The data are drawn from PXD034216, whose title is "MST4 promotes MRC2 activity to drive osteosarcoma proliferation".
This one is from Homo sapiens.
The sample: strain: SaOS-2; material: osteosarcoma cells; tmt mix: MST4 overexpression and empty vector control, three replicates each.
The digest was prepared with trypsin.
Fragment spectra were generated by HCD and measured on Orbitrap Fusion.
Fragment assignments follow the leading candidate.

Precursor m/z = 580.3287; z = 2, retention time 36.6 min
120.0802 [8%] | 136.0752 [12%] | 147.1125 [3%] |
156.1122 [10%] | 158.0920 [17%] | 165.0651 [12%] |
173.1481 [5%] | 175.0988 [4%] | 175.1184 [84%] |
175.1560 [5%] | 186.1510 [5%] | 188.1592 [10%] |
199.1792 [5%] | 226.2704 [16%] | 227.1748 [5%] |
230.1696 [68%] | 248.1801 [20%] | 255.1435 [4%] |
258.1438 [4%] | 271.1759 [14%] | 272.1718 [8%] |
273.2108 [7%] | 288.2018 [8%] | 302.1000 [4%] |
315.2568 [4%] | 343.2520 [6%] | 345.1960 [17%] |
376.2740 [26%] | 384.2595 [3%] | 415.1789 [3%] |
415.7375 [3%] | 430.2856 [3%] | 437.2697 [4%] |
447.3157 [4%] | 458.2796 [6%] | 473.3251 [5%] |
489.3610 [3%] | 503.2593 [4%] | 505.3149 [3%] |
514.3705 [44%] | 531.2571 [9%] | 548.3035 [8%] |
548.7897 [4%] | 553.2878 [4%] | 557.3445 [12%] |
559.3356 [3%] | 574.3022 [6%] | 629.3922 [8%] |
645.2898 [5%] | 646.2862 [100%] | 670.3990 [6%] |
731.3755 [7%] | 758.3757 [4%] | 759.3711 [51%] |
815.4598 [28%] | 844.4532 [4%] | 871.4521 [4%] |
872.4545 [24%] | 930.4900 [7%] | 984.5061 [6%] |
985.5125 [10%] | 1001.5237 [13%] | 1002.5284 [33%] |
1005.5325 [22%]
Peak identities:
mz,ion
175.12,y1 +R
288.20,y2 +L
514.37,y4 +II
629.39,y5 +D
815.46,y7 +GE
345.20,b1 +[TMT6plex]-D
531.26,b3 +GE
646.29,b4 +D
759.37,b5 +I
872.45,b6 +I
158.09,y1-17
271.18,y2-17
384.26,y3-17
503.26,a3
731.38,a5
844.45,a6
199.18,internal-II-28
227.17,internal-II
302.10,internal-GED
415.18,internal-GEDI
230.17,tag ion
Peptide matches: {"[TMT6plex]-DGEDIILR": 0.99}
Mods: a TMT 6/10/11-plex tag on the N-terminus; Mass error: -1.6 ppm; Bond coverage: 6 of 7; From protein: Cerebral cavernous malformations 2 protein (CCM2, Q9BSQ5); Species: Homo sapiens; Order not fixed by the main ion series: G2-E3